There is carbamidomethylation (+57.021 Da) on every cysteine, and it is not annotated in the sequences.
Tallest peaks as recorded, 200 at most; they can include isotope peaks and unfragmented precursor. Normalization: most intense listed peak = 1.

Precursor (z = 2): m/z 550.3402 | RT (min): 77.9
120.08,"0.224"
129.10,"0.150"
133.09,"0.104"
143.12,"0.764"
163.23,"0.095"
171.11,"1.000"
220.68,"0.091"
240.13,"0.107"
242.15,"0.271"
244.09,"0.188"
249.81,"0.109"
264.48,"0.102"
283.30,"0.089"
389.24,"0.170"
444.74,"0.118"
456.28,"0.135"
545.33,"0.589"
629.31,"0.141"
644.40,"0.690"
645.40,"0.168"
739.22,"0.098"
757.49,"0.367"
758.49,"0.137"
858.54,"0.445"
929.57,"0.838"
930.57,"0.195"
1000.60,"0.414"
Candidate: VAATLVGVLEK (secure)
Formula: C50H90N12O15 | Theoretical neutral mass: 1098.6649 Da | Precursor error: +0.9 ppm | Backbone bonds with an ion: 7 of 10 | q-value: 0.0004 | Species: Hypsibius exemplaris | Neutral mass: 1098.666 Da
Fragment matches: b2 = 171.11, y9 = 929.57, a2 = 143.12, y6 = 644.40, y5 = 545.33, y8 = 858.54, y10 = 1000.60, y7 = 757.49, b3 = 242.15, y9 isotope = 930.57, y3 = 389.24, y6 isotope = 645.40, y1-H2O = 129.10, y7 isotope = 758.49, b5 = 456.28

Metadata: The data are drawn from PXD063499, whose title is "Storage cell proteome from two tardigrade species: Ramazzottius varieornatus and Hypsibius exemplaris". Organisms in this study: Ramazzottius varieornatus and Hypsibius exemplaris. The sample: material: storage cells; treatment: starved 48 h. Proteins were subjected to digestion with trypsin. MS2 spectra: HCD, acquired on Orbitrap Exploris 480.